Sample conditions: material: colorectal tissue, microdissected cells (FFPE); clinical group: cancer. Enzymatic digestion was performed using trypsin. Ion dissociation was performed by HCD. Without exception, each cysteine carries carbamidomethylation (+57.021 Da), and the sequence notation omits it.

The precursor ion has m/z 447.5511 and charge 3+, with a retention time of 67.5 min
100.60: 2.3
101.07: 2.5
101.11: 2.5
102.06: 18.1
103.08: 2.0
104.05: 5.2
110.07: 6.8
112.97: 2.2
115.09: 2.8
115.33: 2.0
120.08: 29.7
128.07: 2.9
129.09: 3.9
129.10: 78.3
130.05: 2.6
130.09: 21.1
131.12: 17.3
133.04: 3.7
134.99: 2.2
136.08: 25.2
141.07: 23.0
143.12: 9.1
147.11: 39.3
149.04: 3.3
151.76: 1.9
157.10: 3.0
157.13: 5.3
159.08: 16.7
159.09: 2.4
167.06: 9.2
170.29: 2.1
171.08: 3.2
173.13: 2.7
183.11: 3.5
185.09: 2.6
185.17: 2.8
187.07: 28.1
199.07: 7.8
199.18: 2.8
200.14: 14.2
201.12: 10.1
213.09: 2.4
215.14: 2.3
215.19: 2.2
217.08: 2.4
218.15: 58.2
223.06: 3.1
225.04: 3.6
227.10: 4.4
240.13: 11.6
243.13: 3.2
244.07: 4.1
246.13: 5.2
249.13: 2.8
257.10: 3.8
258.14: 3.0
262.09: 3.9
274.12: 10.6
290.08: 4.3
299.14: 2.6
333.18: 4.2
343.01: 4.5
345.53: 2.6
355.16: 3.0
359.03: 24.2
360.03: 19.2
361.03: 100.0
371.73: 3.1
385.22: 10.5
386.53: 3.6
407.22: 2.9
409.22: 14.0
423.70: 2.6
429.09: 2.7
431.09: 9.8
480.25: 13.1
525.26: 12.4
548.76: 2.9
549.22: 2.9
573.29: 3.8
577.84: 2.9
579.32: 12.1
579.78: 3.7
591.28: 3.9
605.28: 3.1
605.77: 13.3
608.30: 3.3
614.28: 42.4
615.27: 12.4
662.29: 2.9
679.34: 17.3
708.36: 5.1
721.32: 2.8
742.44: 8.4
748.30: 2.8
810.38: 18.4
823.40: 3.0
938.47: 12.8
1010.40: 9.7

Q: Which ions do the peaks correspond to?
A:
- 129.10: y1-H2O
- 218.15: y2
- 614.28: y10++
- 147.11: y1
- 120.08: imm. F
- 130.09: y1-NH3
- 810.38: y7
- 102.06: imm. E
- 679.34: y6
- 200.14: y2-H2O
- 605.77: y10-NH3++
- 480.25: y4
- 938.47: y8
- 525.26: y9-H2O++
- 274.12: b2
- 201.12: y2-NH3
- 246.13: a2
- 104.05: imm. M
- 333.18: y3
- 591.28: y5-NH3
- 133.04: imm. C(cam)
- 608.30: y5
- 605.28: y10-H2O++
- 549.22: internal-CEKM
- 662.29: b5
- 101.11: imm. K
- 101.07: imm. Q

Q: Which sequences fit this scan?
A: LCEKMAQFDAK
Assignment confidence: 0.99

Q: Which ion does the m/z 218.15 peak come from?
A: That's y2 at m/z 218.15, in other words the last 2 residues (AK), charge 1+.